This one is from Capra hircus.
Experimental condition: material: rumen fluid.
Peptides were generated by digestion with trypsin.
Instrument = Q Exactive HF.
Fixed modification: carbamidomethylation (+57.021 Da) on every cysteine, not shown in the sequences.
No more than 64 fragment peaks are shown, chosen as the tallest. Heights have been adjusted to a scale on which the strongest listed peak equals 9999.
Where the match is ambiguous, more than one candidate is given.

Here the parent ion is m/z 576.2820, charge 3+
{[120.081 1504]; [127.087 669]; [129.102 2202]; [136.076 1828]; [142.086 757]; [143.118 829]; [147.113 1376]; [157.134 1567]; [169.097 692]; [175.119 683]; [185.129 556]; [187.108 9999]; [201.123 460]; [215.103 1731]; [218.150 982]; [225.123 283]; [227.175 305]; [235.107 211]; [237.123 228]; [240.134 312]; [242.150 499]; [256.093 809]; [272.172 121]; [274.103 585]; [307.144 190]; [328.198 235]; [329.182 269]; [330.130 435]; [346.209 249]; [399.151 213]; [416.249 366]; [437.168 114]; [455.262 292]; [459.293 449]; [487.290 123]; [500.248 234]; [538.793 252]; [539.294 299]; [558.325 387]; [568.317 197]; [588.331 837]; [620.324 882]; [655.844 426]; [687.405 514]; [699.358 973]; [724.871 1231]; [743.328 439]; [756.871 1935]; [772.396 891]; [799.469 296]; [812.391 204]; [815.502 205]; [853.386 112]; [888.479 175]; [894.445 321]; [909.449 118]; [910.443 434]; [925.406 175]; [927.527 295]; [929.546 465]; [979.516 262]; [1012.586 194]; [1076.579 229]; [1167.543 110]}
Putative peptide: DVDSAYM[Oxidation]NKVELQAK
Chance of being right: 99%
Calculated mass: 1725.8244 Da
Intensity explained: 69%
Cleavages seen: 13 of 14
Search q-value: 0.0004
Measured neutral mass: 1725.824 Da
Fragment annotation: 129.102: y1-H2O, 136.076: Imm-Y, 147.113: y1, 187.108: a2, 201.123: y2-NH3, 215.103: b2, 218.150: y2, 235.107: internal AY, 242.150: internal LQ, 256.093: internal DSA-H2O, 274.103: internal DSA, 328.198: y3-H2O, 329.182: y3-NH3, 330.130: b3, 346.209: y3, 399.151: b4-H2O, 437.168: internal DSAY, 459.293: y4, 538.793: y9++, 539.294: y9++ isotope, 588.331: y5, 620.324: y10++, 655.844: y11++, 687.405: y6, 699.358: y12++, 724.871: y13-CH4SO++, 756.871: y13++, 815.502: y7, 929.546: y8, 1012.586: y9-CH4SO, 1076.579: y9